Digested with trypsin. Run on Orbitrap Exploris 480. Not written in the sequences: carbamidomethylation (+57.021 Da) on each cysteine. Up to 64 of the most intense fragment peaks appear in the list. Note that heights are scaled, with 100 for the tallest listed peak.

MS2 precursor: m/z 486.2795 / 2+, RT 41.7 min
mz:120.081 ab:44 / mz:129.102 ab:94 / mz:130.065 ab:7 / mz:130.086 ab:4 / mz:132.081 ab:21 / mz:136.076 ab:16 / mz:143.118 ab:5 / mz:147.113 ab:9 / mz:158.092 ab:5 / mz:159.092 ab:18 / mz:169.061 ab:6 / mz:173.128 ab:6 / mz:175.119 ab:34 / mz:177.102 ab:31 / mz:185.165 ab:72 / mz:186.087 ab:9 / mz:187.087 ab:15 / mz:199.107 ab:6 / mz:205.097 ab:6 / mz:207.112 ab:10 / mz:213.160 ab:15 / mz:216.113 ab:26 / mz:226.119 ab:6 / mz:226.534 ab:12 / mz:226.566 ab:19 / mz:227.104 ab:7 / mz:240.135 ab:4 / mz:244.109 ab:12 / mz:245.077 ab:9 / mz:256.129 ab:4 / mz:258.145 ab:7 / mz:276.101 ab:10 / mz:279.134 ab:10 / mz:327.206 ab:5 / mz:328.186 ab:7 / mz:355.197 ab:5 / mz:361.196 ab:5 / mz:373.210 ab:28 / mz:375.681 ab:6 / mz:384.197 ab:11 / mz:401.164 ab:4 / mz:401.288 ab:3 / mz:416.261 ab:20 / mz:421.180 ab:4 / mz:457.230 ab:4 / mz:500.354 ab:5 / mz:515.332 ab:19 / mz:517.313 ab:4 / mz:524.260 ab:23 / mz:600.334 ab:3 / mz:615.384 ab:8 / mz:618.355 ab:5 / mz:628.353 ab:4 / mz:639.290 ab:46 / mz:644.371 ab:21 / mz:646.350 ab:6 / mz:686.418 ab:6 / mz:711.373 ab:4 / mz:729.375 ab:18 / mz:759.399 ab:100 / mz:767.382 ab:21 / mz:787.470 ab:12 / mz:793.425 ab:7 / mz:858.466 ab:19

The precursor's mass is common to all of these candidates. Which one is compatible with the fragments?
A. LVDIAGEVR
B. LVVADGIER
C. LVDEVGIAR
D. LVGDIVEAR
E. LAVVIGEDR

Answer: C

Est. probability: 0.99
Peaks accounted for: 175.119 y1 +R; 416.261 y4 +GIA; 515.332 y5 +V; 644.371 y6 +E; 759.399 y7 +D; 858.466 y8 +V; 213.160 b2 +LV; 328.186 b3 +D; 457.230 b4 +E; 158.092 y1-NH3; 185.165 a2; 401.164 DEVG internal